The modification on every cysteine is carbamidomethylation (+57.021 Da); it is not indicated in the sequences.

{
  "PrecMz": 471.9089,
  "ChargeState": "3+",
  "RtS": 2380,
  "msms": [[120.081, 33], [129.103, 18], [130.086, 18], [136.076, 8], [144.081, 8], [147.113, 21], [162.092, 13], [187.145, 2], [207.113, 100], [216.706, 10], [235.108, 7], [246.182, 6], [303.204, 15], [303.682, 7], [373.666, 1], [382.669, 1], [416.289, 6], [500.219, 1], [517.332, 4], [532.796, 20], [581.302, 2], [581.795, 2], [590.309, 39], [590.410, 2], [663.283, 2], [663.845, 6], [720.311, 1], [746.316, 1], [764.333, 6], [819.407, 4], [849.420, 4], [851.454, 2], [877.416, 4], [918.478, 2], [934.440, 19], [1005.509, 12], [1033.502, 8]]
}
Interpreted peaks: 120.081 (Imm-F); 129.103 (y1-H2O); 130.086 (y1-NH3); 136.076 (Imm-Y); 147.113 (y1); 207.113 (a2); 235.108 (b2); 246.182 (y2); 303.204 (y3); 416.289 (y4); 517.332 (y5); 532.796 (y10²⁺); 581.302 (y11-H2O²⁺); 581.795 (y11-NH3²⁺); 590.309 (y11²⁺); 663.845 (y12²⁺); 851.454 (y8)
Assignment: SFDGRGNYTLGVK
Confidence: 0.99
Mods: none
Calculated mass: 1412.7048 Da
Precursor error: +0.0 ppm
Explained intensity: 74%
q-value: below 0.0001
Species: Streptococcus mutans

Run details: Taxon: Streptococcus mutans serotype C. The sample: material: cytoplasmic membrane; medium: Terleckyj defined medium; genotype: wild type. Enzymatic digestion was performed using trypsin. Measurements were performed with Q Exactive HF as the instrument.